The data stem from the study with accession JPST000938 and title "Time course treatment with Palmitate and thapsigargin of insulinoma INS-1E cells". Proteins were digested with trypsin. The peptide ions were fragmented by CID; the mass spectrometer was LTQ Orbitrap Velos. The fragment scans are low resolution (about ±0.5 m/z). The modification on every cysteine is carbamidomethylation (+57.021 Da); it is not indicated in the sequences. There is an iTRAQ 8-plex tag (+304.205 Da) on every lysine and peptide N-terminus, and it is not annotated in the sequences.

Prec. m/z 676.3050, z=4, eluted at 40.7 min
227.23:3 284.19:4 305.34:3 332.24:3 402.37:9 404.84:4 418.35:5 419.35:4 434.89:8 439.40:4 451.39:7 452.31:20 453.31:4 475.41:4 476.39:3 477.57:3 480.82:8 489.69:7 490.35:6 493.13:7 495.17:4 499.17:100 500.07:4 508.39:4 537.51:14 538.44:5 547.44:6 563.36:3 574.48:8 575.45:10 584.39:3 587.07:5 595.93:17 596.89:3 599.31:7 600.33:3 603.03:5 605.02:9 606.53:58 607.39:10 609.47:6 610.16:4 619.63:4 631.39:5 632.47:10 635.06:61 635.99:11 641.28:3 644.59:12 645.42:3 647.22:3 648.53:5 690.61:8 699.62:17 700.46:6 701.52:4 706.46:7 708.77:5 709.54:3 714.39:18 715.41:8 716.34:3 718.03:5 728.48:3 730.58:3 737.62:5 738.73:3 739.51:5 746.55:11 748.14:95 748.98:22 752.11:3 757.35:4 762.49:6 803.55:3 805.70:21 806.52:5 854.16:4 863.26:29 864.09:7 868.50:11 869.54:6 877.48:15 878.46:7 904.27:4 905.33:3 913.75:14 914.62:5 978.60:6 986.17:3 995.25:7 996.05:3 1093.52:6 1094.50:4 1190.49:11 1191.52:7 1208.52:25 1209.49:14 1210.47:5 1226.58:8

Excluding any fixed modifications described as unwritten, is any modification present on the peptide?
Affirmative: oxidation on M1 and oxidation on M13.

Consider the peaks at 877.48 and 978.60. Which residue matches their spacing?
A residue mass of 101.05, that of threonine (T), matches the observed gap of 101.12.

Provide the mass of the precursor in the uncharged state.
M = (m/z − 1.00728) × 4 = 2701.191 Da.

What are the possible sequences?
1. M[Oxidation]FDYTDDPEGPVM[Oxidation]PGSHSVER, probability 99%

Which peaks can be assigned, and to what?
490.35 -> y4, 868.50 -> y8, 606.53 -> y11^2, 635.06 -> y12^2, 699.62 -> y13^2, 748.14 -> y14^2, 499.17 -> y14^3, 805.70 -> y15^2, 537.51 -> y15^3, 863.26 -> y16^2, 913.75 -> y17^2, 452.31 -> b1, 599.31 -> b2, 877.48 -> b4, 978.60 -> b5, 1093.52 -> b6, 1208.52 -> b7, 605.02 -> b7^2, 746.55 -> b10^2, 690.61 -> y13-18^2, 1190.49 -> b7-18, 714.39 -> y6 or b3, 453.31 -> b1 isotope, 600.33 -> b2 isotope, 869.54 -> y8 isotope, 878.46 -> b4 isotope, 1094.50 -> b6 isotope, 1191.52 -> b7-18 isotope, 1209.49 -> b7 isotope